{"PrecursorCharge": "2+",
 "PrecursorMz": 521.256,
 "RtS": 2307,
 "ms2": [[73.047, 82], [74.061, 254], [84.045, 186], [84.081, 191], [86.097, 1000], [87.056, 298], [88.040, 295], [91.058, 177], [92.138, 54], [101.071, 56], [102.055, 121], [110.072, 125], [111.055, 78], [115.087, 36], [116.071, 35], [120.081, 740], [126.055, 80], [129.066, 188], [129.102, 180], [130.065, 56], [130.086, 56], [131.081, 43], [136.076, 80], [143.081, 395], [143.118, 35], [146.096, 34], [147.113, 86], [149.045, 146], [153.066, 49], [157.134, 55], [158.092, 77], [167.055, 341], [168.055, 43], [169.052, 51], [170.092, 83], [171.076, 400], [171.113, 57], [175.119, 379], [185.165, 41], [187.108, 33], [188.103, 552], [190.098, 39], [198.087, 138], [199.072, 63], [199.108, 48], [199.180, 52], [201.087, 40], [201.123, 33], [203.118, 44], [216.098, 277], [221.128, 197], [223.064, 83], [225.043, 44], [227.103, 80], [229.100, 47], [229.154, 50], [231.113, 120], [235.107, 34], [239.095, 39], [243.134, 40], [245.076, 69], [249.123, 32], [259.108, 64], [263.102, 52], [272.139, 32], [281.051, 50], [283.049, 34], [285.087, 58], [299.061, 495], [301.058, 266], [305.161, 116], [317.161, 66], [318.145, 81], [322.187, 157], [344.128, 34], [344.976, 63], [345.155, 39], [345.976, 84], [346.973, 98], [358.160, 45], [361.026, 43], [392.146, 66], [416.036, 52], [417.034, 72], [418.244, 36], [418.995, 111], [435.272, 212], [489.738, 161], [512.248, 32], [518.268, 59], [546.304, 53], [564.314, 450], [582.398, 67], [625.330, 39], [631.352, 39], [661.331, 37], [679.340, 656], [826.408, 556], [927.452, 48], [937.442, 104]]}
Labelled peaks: y1 = 175.12, y2 = 322.19, y3 = 435.27, y4 = 564.31, y5 = 679.34, y6 = 826.41, y7 = 927.45, b2 = 216.10, y1-NH3 = 158.09, y2-NH3 = 305.16, y3-NH3 = 418.24, y4-H2O = 546.30, y5-H2O = 661.33, b2-H2O = 198.09, b2-NH3 = 199.07, b3-H2O = 345.16, a1 = 87.06, a2 = 188.10, parent-H2O++ = 512.25, internal TF-CO = 221.13, internal TF-H2O = 231.11, internal FD-CO = 235.11, internal EL = 243.13, internal DE = 245.08, internal TF = 249.12, internal FD = 263.10, internal DEL = 358.16, internal FDE = 392.15, T immonium = 74.06, E-H2O immonium = 84.05, L/I immonium = 86.10, D immonium = 88.04, E immonium = 102.06, F immonium = 120.08
Top hit: NTFDELFR
Certainty: 0.99
Chemical formula: C47H68N12O15
Calculated mass: 1040.4927 Da
Cleavages seen: 7 of 7
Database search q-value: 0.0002
Protein: Glutamate 5-kinase (proB, C7G7F4)
Location: 127-134
Neutral mass: 1040.497 Da
Order taken from the database: none

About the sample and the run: The sample originates from Roseburia intestinalis L1-82. The protein sample was treated with trypsin for digestion. Measured on Q Exactive (HCD).